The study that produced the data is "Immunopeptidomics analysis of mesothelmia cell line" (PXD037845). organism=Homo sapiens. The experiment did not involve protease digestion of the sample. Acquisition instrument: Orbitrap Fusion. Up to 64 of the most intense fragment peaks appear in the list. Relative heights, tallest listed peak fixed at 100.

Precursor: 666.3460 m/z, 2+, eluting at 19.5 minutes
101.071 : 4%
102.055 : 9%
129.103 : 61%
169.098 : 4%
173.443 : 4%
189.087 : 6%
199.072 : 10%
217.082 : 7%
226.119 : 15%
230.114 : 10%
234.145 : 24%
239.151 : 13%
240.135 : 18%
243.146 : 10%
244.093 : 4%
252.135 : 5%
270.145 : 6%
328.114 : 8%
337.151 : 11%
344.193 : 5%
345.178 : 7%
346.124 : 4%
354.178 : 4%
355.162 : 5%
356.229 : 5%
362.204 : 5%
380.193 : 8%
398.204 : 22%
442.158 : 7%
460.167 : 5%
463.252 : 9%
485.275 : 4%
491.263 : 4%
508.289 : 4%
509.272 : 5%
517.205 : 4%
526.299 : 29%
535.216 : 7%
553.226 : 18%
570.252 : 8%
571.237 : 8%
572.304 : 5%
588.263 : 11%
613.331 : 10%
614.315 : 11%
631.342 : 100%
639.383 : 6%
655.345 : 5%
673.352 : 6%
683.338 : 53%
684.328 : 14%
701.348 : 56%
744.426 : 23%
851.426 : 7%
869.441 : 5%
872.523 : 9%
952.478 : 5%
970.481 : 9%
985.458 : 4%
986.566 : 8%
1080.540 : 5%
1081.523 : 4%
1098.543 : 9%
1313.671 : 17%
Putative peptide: ESENKIPATQKS [99%]
Modified residues: none; Molecular formula: C55H94N16O22; Theoretical neutral mass: 1330.6729 Da; Matched intensity: 72%; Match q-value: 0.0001; Residues the ladder does not order: E1-S2, P7-A8, K11-S12
Assigned peaks: 234.145 y2, 362.204 y3, 463.252 y4, 631.342 y6, 744.426 y7, 872.523 y8, 986.566 y9, 217.082 b2, 346.124 b3, 460.167 b4, 588.263 b5, 701.348 b6, 869.441 b8, 970.481 b9, 1098.543 b10, 344.193 y3-H2O, 345.178 y3-NH3, 613.331 y6-H2O, 614.315 y6-NH3, 485.275 y9-NH3²⁺, 199.072 b2-H2O, 328.114 b3-H2O, 442.158 b4-H2O, 570.252 b5-H2O, 571.237 b5-NH3, 683.338 b6-H2O, 684.328 b6-NH3, 851.426 b8-H2O, 952.478 b9-H2O, 1080.540 b10-H2O, 1081.523 b10-NH3, 102.055 a1, 189.087 a2, 673.352 a6, 169.098 internal PA, 230.114 internal TQ, 243.146 internal NK, 244.093 internal EN, 252.135 internal PAT-H2O, 270.145 internal PAT, 356.229 internal NKI, 398.204 internal PATQ, 526.299 internal PATQK, 101.071 Imm-Q